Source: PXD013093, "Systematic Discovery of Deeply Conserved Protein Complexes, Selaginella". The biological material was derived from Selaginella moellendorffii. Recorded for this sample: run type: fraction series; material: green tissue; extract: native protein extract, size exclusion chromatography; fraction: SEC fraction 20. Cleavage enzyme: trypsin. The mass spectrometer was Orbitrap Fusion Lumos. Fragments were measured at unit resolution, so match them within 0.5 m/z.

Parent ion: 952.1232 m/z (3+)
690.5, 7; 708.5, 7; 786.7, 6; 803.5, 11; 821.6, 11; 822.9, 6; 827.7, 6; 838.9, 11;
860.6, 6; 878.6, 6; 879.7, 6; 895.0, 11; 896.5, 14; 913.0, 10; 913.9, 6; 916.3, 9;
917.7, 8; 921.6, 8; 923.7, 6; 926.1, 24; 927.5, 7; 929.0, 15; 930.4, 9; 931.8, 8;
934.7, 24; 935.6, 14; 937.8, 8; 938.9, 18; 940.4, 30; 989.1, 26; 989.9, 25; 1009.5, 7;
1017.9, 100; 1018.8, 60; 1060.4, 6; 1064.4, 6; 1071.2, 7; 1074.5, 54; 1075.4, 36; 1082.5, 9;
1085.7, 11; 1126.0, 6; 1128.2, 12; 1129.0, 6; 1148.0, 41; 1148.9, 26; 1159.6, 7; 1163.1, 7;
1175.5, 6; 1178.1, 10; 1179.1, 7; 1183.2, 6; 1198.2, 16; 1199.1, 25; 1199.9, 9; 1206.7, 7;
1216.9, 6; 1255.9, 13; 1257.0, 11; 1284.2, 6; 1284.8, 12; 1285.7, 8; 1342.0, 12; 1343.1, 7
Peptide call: ATNGDTFLGGEDFDN[Deamidated]TLVEHLLAEFK
Conf.: 45%
Close rivals: ATN[Deamidated]GDTFLGGEDFDNTLVEHLLAEFK (15%)
The site of the modification is ambiguous.
Precursor neutral mass: 2853.348 Da
Fragment annotation (first sequence):
690.5, 7 = b7-NH3; 708.5, 7 = none; 786.7, 6 = none; 803.5, 11 = b8-NH3; 821.6, 11 = none; 822.9, 6 = none; 827.7, 6 = none; 838.9, 11 = none;
860.6, 6 = b9-NH3; 878.6, 6 = none; 879.7, 6 = none; 895.0, 11 = none; 896.5, 14 = none; 913.0, 10 = none; 913.9, 6 = none; 916.3, 9 = none;
917.7, 8 = b10-NH3; 921.6, 8 = none; 923.7, 6 = none; 926.1, 24 = none; 927.5, 7 = none; 929.0, 15 = none; 930.4, 9 = none; 931.8, 8 = none;
934.7, 24 = b10; 935.6, 14 = b10 isotope; 937.8, 8 = none; 938.9, 18 = none; 940.4, 30 = none; 989.1, 26 = none; 989.9, 25 = none; 1009.5, 7 = none;
1017.9, 100 = y18++; 1018.8, 60 = none; 1060.4, 6 = none; 1064.4, 6 = none; 1071.2, 7 = none; 1074.5, 54 = y19++; 1075.4, 36 = none; 1082.5, 9 = none;
1085.7, 11 = y9; 1126.0, 6 = none; 1128.2, 12 = none; 1129.0, 6 = none; 1148.0, 41 = y20++; 1148.9, 26 = none; 1159.6, 7 = none; 1163.1, 7 = none;
1175.5, 6 = none; 1178.1, 10 = none; 1179.1, 7 = none; 1183.2, 6 = none; 1198.2, 16 = none; 1199.1, 25 = y10 or y21++; 1199.9, 9 = none; 1206.7, 7 = none;
1216.9, 6 = b23++; 1255.9, 13 = none; 1257.0, 11 = none; 1284.2, 6 = none; 1284.8, 12 = y23++; 1285.7, 8 = none; 1342.0, 12 = y24++; 1343.1, 7 = none